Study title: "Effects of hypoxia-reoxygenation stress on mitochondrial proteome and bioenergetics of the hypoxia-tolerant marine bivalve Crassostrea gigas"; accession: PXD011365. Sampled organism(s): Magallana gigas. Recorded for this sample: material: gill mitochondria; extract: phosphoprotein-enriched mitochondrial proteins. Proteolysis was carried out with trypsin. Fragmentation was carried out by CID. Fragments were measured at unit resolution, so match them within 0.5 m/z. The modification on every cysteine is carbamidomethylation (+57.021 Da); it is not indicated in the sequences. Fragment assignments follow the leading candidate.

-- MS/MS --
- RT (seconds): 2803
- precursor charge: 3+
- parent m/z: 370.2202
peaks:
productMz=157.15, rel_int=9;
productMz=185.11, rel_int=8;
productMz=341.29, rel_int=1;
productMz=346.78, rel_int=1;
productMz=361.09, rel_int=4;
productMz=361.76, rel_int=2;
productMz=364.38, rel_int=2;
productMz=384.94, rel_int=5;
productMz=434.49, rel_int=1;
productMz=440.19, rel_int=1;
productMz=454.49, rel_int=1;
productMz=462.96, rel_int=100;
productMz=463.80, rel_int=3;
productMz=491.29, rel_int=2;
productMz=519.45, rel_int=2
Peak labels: 384.94 y7++, 462.96 y9++, 519.45 y10++, 185.11 b2+, 157.15 a2+, 364.38 prec-H2O+++
Best match: ALGVLNGHLSK
Chance of being right: 0.99
Mods: none